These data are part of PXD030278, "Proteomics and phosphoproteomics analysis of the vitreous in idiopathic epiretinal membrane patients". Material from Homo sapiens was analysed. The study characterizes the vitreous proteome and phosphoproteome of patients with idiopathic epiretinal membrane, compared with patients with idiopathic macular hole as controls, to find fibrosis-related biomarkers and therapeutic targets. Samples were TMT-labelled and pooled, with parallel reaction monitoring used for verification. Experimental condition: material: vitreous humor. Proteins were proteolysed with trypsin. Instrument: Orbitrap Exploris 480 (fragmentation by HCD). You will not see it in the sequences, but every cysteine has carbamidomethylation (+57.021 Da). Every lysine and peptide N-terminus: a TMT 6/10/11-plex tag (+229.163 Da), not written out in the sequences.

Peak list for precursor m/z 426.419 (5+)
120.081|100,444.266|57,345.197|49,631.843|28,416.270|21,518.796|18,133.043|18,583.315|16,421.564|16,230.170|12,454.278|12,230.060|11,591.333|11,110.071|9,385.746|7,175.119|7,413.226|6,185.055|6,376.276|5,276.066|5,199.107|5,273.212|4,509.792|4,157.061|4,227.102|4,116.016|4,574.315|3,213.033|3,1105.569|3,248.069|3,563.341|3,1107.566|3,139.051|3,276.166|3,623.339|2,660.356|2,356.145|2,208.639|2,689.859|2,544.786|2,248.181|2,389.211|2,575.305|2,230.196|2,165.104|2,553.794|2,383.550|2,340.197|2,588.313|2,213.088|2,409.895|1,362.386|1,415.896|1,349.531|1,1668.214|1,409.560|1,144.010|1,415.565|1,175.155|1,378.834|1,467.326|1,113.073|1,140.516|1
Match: DVFCDPEEHKHTR
Posterior probability: 0.99
Monoisotopic mass: 2127.0573 Da; Share of listed intensity explained: 83%; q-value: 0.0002; From protein: Opticin (OPTC, Q9UBM4); Position in protein: 286-298; Organism: Homo sapiens; Observed mass: 2127.059 Da
Matched peaks:
110.071  Imm-H
120.081  Imm-F
133.043  Imm-C(cam)
175.119  y1
199.107  int(PE-CO)
213.088  int(DP)
227.102  int(PE)
230.170  tag ion
248.069  int(CD-CO)
276.066  int(CD)
276.166  y2
345.197  b1
356.145  int(PEE)
385.746  y4(2+)
389.211  y7(3+)
413.226  y3
416.270  a2
421.564  y8(3+)
444.266  b2
454.278  y5(2+)
509.792  y6-H2O(2+)
518.796  y6(2+)
563.341  a3
574.315  y7-H2O(2+)
583.315  y7(2+)
591.333  b3
631.843  y8(2+)